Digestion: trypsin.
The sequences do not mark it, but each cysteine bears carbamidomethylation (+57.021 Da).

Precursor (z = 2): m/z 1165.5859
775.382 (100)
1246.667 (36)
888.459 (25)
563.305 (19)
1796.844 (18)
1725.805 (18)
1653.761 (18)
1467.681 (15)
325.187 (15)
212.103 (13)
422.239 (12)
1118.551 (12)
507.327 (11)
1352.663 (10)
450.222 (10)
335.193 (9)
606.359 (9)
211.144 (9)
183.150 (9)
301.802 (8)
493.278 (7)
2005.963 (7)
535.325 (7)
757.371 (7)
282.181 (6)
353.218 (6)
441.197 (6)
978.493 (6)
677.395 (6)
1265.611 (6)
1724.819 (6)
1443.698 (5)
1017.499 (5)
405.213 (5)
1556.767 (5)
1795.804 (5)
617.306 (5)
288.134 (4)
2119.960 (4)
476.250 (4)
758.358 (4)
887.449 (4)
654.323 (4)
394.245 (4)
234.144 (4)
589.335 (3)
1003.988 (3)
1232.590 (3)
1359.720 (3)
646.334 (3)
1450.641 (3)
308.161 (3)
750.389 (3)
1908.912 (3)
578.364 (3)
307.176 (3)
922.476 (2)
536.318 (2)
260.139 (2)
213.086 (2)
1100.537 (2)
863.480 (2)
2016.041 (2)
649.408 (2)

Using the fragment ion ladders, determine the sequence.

Precursor: m/z 1165.5859; charge: 2+; neutral mass: 2329.157 Da.

y-ion ladder, read starting at the C-terminus, from H2O plus a proton (19.018):
y2 234.144: +215.126 = maybe K + S; order not shown
y3 335.193: +101.049 = T
y4 450.222: +115.029 = D
y5 563.305: +113.083 = L/I
y7 775.382: +212.077 = maybe D + P; order not shown
y8 888.459: +113.077 = L/I
y9 1017.499: +129.040 = E
y10 1118.551: +101.052 = T
y11 1265.611: +147.060 = F
y13 1467.681: +202.070 = maybe A + M, or D + S; order not shown
y14 1653.761: +186.080 = W
y 1908.912: +255.151 = maybe R + V; order not shown
y 2005.963: +97.051 = P
From the final y ion to the whole peptide (MH+): 324.20 = a gap that this step does not resolve

For the b series, read from the N-terminus and start from a proton (1.007):
b2 211.144: +210.137 = maybe L/I + P; order not shown
b3 325.187: +114.043 = N
b4 422.239: +97.052 = P
b5 535.325: +113.086 = L/I
b6 606.359: +71.034 = A
b7 677.395: +71.036 = A
b8 863.480: +186.085 = W
b9 978.493: +115.013 = D

From b 978.493, y 1265.611 and the neutral mass: 87.07 = S

Reading, N- to C-terminus: (210.137 Da)NPLAAWDSFTEL(212.077 Da)LDT(215.126 Da) (unresolved stretches are given as masses). Read L as L or I.

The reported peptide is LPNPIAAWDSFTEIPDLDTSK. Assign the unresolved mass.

The gap of 210.137 is LP, calculated 210.137.
The gap of 212.077 is PD, calculated 212.080.
The gap of 215.126 is SK, calculated 215.127.
Total: 2329.148 Da calculated, 2329.157 Da from the precursor.

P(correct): 99%
What each peak is: a2 at 183.150, b2 at 211.144, int(PN) at 212.103, int(PD) at 213.086, y2 at 234.144, int(PIA) at 282.181, b3-H2O at 307.176, b3-NH3 at 308.161, b3 at 325.187, y3 at 335.193, int(PIAA) at 353.218, a4 at 394.245, b4-NH3 at 405.213, b4 at 422.239, int(PDLD) at 441.197, y4 at 450.222, int(PNPIA) at 493.278, a5 at 507.327, b5 at 535.325, y5 at 563.305, a6 at 578.364, b6-NH3 at 589.335, b6 at 606.359, int(PIAAWD) at 654.323, b7 at 677.395, y7-H2O at 757.371, y7-NH3 at 758.358, y7 at 775.382, b8 at 863.480, y8 at 888.459, b9 at 978.493, y9 at 1017.499, y10-H2O at 1100.537, y10 at 1118.551, y11 at 1265.611, y12 at 1352.663, y13-NH3 at 1450.641, y13 at 1467.681, y14 at 1653.761, y15 at 1724.819, y16 at 1795.804, y17 at 1908.912, y18 at 2005.963